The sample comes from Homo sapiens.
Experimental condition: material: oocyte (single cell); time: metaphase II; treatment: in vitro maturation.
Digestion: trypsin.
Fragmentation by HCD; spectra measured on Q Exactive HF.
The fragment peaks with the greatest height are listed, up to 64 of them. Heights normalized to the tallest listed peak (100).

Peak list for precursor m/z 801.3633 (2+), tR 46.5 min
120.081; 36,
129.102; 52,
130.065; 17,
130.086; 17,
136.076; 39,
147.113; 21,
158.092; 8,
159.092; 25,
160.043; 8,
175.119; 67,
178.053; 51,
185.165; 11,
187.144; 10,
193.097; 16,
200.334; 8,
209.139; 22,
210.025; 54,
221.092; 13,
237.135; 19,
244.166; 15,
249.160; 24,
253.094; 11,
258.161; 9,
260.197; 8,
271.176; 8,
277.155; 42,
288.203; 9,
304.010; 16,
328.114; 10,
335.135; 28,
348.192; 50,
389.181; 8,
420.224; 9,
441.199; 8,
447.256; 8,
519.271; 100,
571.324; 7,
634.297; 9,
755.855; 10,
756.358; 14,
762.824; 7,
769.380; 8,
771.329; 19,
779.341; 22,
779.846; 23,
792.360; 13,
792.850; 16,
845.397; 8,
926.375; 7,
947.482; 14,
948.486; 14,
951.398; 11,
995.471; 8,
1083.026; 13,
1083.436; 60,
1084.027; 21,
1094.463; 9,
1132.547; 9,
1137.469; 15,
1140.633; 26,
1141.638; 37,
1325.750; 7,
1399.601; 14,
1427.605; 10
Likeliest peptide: GYNIWTGGPDAC[+57.0215]LR, carrying a sodium ion in place of a proton (+21.982 Da) at an undetermined site
ID confidence: 0.90
Other contenders: -
Protein match: Transducin-like enhancer protein 6 (TLE6, Q9H808); Position in protein: 431-444; Protein's organism: Homo sapiens; Precursor neutral mass: 1600.712 Da
Ion assignments: immonium Y (136.076) | y1-NH3 (158.092) | immonium W (159.092) | y1 (175.119) | a2 (193.097) | b2 (221.092) | y2-NH3 (271.176) | y2 (288.203) | b3 (335.135) | y4 (519.271) | b5 (634.297) | b7 (792.360) | parent-NH3++ (792.850) | y9-NH3 (951.398) | b11-NH3 (1137.469) | a13 (1399.601) | b13 (1427.605)